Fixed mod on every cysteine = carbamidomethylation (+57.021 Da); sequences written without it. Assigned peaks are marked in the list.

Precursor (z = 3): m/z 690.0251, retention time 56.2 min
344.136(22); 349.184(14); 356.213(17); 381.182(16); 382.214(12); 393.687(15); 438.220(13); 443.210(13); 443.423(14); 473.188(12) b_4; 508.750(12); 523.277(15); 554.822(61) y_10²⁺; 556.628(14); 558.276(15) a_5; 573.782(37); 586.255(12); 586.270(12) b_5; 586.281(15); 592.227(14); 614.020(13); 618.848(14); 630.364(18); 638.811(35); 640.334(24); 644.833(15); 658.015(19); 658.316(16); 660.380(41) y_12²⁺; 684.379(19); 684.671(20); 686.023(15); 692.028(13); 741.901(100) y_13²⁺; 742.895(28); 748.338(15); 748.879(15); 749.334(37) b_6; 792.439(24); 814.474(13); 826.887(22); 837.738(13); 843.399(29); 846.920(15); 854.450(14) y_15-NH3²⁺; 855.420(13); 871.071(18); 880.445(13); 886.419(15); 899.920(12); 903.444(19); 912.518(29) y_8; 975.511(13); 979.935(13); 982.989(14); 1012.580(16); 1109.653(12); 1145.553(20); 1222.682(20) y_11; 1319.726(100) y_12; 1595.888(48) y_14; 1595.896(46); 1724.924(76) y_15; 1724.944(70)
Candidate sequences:
#1 DDIQ(+0.98)LYPNPVSDVLHITK | 0.80
Observed mass: 2067.053 Da

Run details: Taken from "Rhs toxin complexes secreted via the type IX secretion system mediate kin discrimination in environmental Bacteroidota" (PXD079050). Sample origin: Chryseobacterium nematophagum. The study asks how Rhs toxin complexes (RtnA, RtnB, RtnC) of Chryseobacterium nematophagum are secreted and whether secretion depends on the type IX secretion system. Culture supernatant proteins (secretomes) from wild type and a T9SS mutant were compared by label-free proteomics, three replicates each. Sample details: material: culture supernatant (secreted proteins); genotype: wild type; time: overnight culture; extract: TCA precipitation. The peptides result from digestion with trypsin. Which instrument? timsTOF HT.